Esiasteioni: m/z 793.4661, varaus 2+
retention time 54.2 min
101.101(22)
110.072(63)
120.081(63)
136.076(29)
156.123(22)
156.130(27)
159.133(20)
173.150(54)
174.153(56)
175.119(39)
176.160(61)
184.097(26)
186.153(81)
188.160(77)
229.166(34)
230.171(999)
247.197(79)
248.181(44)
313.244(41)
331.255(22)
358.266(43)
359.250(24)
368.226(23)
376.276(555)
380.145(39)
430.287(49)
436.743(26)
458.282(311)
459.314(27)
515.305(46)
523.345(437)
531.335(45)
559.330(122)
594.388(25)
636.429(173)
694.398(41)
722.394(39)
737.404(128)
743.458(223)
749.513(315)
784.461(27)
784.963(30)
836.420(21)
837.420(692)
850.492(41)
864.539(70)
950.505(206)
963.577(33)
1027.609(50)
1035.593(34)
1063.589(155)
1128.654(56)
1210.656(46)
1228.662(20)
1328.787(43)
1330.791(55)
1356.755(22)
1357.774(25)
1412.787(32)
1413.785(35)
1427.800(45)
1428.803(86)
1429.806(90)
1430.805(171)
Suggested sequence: (tmt)-K(succ)TYDLLFK(tmt) [good, 90%]
Mods: a TMT 6/10/11-plex tag on the N-terminus, succinylation on K1 and a TMT 6/10/11-plex tag on K8
Molecular formula: C70[13C]8H122N12[15N]2O20
Calculated monoisotopic mass: 1584.9169 Da
Error: +0.5 ppm
Share of listed intensity explained: 70%
Bond coverage: 7 of 7
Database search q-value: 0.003
Protein: Ras-related protein Rab-10 (Rab10, P61027)
Position in protein: 4-11
Observed mass: 1584.918 Da
Matched peaks:
101.101(22) "unknown"
110.072(63) "unknown"
120.081(63) "immonium F"
136.076(29) "immonium Y"
156.123(22) "unknown"
156.130(27) "unknown"
159.133(20) "unknown"
173.150(54) "unknown"
174.153(56) "unknown"
175.119(39) "unknown"
176.160(61) "unknown"
184.097(26) "unknown"
186.153(81) "unknown"
188.160(77) "unknown"
229.166(34) "unknown"
230.171(999) "tag ion"
247.197(79) "unknown"
248.181(44) "unknown"
313.244(41) "unknown"
331.255(22) "unknown"
358.266(43) "y1-H2O"
359.250(24) "y1-NH3"
368.226(23) "unknown"
376.276(555) "y1"
380.145(39) "internal TYD"
430.287(49) "a1"
436.743(26) "unknown"
458.282(311) "b1"
459.314(27) "unknown"
515.305(46) "unknown"
523.345(437) "y2"
531.335(45) "a2"
559.330(122) "b2"
594.388(25) "unknown"
636.429(173) "y3"
694.398(41) "a3"
722.394(39) "b3"
737.404(128) "unknown"
743.458(223) "unknown"
749.513(315) "y4"
784.461(27) "precursor-H2O²⁺"
784.963(30) "precursor-H2O²⁺ iso1"
836.420(21) "unknown"
837.420(692) "b4"
850.492(41) "unknown"
864.539(70) "y5"
950.505(206) "b5"
963.577(33) "unknown"
1027.609(50) "y6"
1035.593(34) "a6"
1063.589(155) "b6"
1128.654(56) "y7"
1210.656(46) "b7"
1228.662(20) "unknown"
1328.787(43) "unknown"
1330.791(55) "unknown"
1356.755(22) "unknown"
1357.774(25) "unknown"
1412.787(32) "unknown"
1413.785(35) "unknown"
1427.800(45) "unknown"
1428.803(86) "unknown"
1429.806(90) "unknown"
1430.805(171) "unknown"

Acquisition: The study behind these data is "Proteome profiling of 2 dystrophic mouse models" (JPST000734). Source organism: Mus musculus. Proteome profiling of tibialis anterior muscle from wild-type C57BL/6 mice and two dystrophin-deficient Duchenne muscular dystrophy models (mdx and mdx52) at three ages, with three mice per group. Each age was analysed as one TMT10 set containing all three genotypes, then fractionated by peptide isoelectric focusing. Recorded for this sample: strain: C57BL/6 background; material: tibialis anterior muscle; health: mixed: healthy and Duchenne muscular dystrophy models; time: 16 weeks of age; multiplexed genotypes: wild type, mdx, mdx52 (3 mice each); fraction: IEF fraction 39. Proteolysis: trypsin. Spectra were recorded on Q Exactive using HCD fragmentation.